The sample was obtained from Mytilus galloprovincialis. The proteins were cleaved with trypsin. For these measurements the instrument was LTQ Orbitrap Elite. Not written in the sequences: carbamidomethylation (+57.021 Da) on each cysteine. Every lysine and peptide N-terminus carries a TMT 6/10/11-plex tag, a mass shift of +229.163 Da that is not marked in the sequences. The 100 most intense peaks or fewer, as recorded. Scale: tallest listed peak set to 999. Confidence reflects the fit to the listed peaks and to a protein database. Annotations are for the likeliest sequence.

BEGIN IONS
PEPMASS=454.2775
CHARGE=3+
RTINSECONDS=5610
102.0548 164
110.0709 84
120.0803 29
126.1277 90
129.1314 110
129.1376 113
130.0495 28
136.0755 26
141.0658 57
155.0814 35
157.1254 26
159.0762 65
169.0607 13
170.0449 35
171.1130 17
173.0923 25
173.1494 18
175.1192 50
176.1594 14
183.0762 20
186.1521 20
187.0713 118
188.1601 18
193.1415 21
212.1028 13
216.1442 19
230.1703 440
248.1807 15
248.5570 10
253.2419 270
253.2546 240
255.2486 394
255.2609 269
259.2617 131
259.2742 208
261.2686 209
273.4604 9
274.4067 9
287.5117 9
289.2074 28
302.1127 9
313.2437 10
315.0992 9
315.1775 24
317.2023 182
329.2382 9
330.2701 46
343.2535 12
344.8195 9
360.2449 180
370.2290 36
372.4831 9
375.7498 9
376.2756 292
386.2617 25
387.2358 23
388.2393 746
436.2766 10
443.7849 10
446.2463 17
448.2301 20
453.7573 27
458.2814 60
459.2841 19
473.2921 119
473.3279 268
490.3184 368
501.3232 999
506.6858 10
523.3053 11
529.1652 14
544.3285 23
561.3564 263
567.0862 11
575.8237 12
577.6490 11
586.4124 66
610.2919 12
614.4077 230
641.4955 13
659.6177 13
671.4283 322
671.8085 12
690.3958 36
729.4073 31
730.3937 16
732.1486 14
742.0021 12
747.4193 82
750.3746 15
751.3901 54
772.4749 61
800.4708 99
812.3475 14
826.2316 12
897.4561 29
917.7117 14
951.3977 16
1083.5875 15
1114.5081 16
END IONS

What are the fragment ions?
376.28 (y1 +K), 490.32 (y2 +N), 561.36 (y3 +A), 690.40 (y4 +E), 747.42 (y5 +G), 317.20 (b1 +S), 388.24 (b2 +A), 501.32 (b3 +L), 614.41 (b4 +L), 671.43 (b5 +G), 800.47 (b6 +E), 473.29 (y2-NH3), 544.33 (y3-NH3), 729.41 (y5-H2O), 730.39 (y5-NH3), 370.23 (b2-H2O), 289.21 (a1), 360.24 (a2), 473.33 (a3), 586.41 (a4), 772.47 (a6), 159.08 (int GE-CO), 169.06 (int GE-H2O), 171.11 (int LG), 187.07 (int GE), 102.05 (Imm-E), 230.17 (cleaved tag), 126.13 (reporter ion), 129.13 (reporter ion), 129.14 (reporter ion)

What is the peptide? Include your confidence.
SALLGEANK (confidence 99%)

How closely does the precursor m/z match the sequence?
Error -1.5 ppm vs. calculated m/z 454.2782.

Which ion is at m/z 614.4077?
The peak at m/z 614.4077 is assigned to b4, which represents the first 4 residues (SALL), charge 1+.

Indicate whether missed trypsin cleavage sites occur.
Zero.

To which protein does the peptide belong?
Long-chain-acyl-CoA dehydrogenase (MGAL_10B011038, A0A8B6FHR5), residues 337 to 345.